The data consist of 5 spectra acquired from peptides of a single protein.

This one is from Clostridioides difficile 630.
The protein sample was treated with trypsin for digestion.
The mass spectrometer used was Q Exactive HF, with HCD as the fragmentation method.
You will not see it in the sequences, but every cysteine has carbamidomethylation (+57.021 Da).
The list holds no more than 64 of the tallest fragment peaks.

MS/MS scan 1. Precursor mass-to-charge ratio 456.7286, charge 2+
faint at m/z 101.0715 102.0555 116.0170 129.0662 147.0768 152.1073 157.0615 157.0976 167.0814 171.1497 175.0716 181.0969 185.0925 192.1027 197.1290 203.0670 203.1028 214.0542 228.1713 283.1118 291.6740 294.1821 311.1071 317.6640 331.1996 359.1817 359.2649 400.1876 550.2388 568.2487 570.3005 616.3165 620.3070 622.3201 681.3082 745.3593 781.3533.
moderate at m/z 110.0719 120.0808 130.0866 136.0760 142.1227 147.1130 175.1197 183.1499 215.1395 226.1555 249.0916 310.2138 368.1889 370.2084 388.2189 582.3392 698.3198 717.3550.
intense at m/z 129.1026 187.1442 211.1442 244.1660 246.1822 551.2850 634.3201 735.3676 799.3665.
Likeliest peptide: ITM(+15.99)YGSPK (confidence 0.99)
Matched peaks: 129.1026 [y1-H2O], 130.0866 [y1-NH3], 136.0760 [immonium Y], 147.1130 [y1], 187.1442 [a2], 197.1290 [b2-H2O], 215.1395 [b2], 226.1555 [y2-H2O], 244.1660 [y2], 331.1996 [y3], 368.1889 [y7-CH4SO^2+], 370.2084 [y4-H2O], 388.2189 [y4], 400.1876 [y7^2+], 551.2850 [y5], 634.3201 [y6-CH4SO], 698.3198 [y6], 735.3676 [y7-CH4SO], 781.3533 [y7-H2O], 799.3665 [y7]

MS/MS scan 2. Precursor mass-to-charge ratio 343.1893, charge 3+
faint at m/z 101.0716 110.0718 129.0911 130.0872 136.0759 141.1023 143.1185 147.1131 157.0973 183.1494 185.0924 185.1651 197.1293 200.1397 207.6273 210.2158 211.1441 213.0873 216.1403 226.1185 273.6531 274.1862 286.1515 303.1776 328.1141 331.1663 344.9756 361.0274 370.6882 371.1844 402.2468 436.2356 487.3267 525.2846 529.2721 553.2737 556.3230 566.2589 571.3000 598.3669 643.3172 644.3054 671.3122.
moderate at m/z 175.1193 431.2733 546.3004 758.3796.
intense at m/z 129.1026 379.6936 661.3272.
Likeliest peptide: GVLPDDKQR (confidence 0.99)
Matched peaks: 101.0716 [immonium Q], 129.1026 [a2], 157.0973 [b2], 175.1193 [y1], 183.1494 [int(LP-CO)], 185.0924 [int(PD-CO)], 207.6273 [y3-NH3^2+], 211.1441 [int(LP)], 213.0873 [int(PD)], 216.1403 [y3^2+], 273.6531 [y4^2+], 286.1515 [y2-NH3], 303.1776 [y2], 328.1141 [int(PDD)], 331.1663 [y5^2+], 370.6882 [y6-H2O^2+], 371.1844 [y6-NH3^2+], 379.6936 [y6^2+], 431.2733 [y3], 436.2356 [y7^2+], 529.2721 [y4-NH3], 546.3004 [y4], 643.3172 [y5-H2O], 644.3054 [y5-NH3], 661.3272 [y5], 758.3796 [y6]

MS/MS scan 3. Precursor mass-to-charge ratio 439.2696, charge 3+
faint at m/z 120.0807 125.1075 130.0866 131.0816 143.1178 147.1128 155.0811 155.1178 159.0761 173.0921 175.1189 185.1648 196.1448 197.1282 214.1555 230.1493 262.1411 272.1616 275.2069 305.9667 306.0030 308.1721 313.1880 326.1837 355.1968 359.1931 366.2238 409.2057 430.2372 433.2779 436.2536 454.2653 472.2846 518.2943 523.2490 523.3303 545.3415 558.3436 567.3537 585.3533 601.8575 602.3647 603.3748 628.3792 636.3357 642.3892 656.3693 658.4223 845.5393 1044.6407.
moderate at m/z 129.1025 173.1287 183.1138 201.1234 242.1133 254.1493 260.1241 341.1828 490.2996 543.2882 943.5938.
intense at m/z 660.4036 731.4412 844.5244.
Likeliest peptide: LSATVIAGLGGTKK (confidence 0.99)
Matched peaks: 129.1025 [y1-H2O], 130.0866 [y1-NH3], 131.0816 [int(SA-CO)], 147.1128 [y1], 155.0811 [int(AT-H2O)], 159.0761 [int(SA)], 173.0921 [int(AT)], 173.1287 [a2], 183.1138 [b2-H2O], 201.1234 [b2], 230.1493 [int(TK)], 242.1133 [int(SAT-H2O)], 254.1493 [b3-H2O], 260.1241 [int(SAT)], 272.1616 [b3], 275.2069 [y2], 355.1968 [b4-H2O], 359.1931 [int(SATV)], 366.2238 [y8^2+], 433.2779 [y4], 454.2653 [b5-H2O], 490.2996 [y5], 558.3436 [y12^2+], 567.3537 [b6-H2O], 601.8575 [y13^2+], 602.3647 [y13^2+ isotope], 642.3892 [y7-H2O], 660.4036 [y7], 731.4412 [y8], 844.5244 [y9], 943.5938 [y10], 1044.6407 [y11]

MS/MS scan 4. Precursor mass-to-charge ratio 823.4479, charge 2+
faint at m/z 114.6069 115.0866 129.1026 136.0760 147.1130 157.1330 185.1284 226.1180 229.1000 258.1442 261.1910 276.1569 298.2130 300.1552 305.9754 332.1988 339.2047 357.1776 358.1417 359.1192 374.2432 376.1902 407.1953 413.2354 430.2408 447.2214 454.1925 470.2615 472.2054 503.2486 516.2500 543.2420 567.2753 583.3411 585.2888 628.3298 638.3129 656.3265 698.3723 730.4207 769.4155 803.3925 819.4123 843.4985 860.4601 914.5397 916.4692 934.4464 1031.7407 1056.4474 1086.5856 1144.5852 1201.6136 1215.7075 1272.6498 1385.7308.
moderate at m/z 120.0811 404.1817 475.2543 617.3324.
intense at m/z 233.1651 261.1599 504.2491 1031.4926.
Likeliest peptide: IFLADGDALIIPMEK (confidence 0.99)
Matched peaks: 120.0811 [immonium F], 129.1026 [y1-H2O], 147.1130 [y1], 157.1330 [int(LA-CO)], 185.1284 [int(LA)], 229.1000 [int(PM)], 233.1651 [a2], 258.1442 [y2-H2O], 261.1599 [b2], 276.1569 [y2], 298.2130 [int(ALI)], 300.1552 [int(LAD)], 332.1988 [int(FLA)], 357.1776 [int(LADG)], 358.1417 [int(PME)], 359.1192 [int(ADGD)], 374.2432 [b3], 407.1953 [y3], 447.2214 [int(FLAD)], 504.2491 [y4], 617.3324 [b6], 730.4207 [y6], 803.3925 [b8], 843.4985 [y7], 914.5397 [y8], 916.4692 [b9], 1086.5856 [y10], 1201.6136 [y11], 1272.6498 [y12], 1385.7308 [y13]

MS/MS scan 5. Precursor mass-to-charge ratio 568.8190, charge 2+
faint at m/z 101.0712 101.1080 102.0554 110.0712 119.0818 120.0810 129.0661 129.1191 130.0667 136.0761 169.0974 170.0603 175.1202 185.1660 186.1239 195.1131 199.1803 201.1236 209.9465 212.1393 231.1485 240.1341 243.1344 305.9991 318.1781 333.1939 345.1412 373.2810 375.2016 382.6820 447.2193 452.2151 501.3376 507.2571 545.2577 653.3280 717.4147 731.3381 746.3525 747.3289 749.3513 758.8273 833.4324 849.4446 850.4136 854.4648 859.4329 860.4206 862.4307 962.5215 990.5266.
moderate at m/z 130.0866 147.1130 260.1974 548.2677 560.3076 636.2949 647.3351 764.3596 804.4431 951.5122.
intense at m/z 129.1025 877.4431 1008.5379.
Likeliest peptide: KGFSSEQLIK (confidence 0.99)
Matched peaks: 101.0712 [immonium Q], 101.1080 [a1], 102.0554 [immonium E], 120.0810 [immonium F], 129.1025 [y1-H2O], 130.0866 [y1-NH3], 147.1130 [y1], 169.0974 [b2-NH3], 186.1239 [b2], 260.1974 [y2], 333.1939 [b3], 345.1412 [int(SEQ)], 373.2810 [y3], 382.6820 [b7^2+], 501.3376 [y4], 507.2571 [b5], 560.3076 [p-NH3^2+], 636.2949 [b6], 717.4147 [y6], 746.3525 [b7-H2O], 747.3289 [b7-NH3], 764.3596 [b7], 804.4431 [y7], 849.4446 [a8], 859.4329 [b8-H2O], 860.4206 [b8-NH3], 877.4431 [b8], 951.5122 [y8], 990.5266 [b9], 1008.5379 [y9]

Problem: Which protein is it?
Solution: Radical SAM superfamily lipoprotein (CD630_22270, Q186B3).

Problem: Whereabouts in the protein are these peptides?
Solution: IFLADGDALIIPMEK (62-76), ITMYGSPK (94-101), KGFSSEQLIK (139-148), LSATVIAGLGGTKK (160-173), GVLPDDKQR (255-263).

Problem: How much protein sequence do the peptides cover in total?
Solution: The coverage comes to 56 of 285 residues, or 20%.